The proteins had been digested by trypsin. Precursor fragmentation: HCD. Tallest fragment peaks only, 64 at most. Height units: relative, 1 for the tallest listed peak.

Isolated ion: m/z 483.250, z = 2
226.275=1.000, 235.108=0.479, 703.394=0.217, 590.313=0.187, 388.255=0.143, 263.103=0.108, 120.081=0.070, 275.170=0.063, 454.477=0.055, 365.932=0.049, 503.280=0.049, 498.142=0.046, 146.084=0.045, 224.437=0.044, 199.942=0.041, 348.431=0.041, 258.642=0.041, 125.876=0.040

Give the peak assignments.
275.170 y3
388.255 y4
503.280 y5
590.313 y6
703.394 y7
263.103 b2
235.108 a2
120.081 immonium F

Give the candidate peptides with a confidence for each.
DFLSDLGAK (99%)

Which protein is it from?
Ribulose bisphosphate carboxylase/oxygenase activase, chloroplastic (CHLRE_17g718950v5, A0A2K3CQ57, Chlamydomonas reinhardtii), residues 46 to 54.